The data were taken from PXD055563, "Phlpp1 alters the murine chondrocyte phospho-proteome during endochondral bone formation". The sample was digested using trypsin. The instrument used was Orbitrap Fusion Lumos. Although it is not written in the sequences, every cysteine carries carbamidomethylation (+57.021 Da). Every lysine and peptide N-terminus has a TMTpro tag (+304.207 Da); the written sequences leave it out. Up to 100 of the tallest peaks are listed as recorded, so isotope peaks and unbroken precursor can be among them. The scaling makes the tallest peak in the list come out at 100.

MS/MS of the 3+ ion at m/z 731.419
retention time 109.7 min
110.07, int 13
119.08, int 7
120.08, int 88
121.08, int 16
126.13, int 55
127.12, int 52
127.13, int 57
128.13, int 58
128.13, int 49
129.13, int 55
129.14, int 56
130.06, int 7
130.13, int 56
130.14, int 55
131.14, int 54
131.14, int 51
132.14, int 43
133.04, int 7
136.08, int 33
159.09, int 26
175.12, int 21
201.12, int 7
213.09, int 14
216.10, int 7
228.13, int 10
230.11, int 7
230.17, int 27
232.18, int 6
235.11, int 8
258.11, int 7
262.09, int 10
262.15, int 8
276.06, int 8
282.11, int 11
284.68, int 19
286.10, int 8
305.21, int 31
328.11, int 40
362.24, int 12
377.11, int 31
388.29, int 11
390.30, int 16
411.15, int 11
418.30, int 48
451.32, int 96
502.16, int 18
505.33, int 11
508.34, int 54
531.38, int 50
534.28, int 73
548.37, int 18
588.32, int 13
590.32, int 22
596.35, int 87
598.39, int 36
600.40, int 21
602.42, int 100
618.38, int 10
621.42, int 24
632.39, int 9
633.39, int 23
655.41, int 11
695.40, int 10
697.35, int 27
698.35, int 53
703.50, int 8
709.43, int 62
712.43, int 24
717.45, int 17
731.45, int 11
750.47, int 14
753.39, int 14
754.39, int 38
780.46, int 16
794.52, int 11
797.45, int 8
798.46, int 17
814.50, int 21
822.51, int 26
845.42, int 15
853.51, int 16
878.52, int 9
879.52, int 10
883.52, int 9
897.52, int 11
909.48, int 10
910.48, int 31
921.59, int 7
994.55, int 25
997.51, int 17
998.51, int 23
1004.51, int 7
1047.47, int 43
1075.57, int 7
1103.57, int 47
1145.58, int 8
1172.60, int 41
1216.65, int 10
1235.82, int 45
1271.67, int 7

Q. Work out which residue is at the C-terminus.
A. Arginine (R).

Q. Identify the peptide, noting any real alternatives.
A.
1. GPHLIVVPASTIDNWLR	confident, 99%

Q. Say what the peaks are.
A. imm H = 110.07; tag reporter = 126.13; tag reporter = 127.12; tag reporter = 127.13; tag reporter = 128.13; tag reporter = 128.13; tag reporter = 129.13; tag reporter = 129.14; tag reporter = 130.13; tag reporter = 130.14; tag reporter = 131.14; tag reporter = 131.14; tag reporter = 132.14; imm W = 159.09; y1 = 175.12; whole tag = 305.21; b1 = 362.24; y4 = 588.32; b3 = 596.35; b4 = 709.43; a5 = 794.52; b5 = 822.51; b6 = 921.59; y8 = 1004.51; y10 = 1172.60; y11 = 1271.67
Probable second peptide in the scan: SIQFVDWCPTGFK (3+), giving y1 = 451.32; b2 = 505.33; y2 = 598.39; b3 = 633.39; y3 = 655.41; b4 = 780.46; y5 = 853.51; b5 = 879.52; b6 = 994.55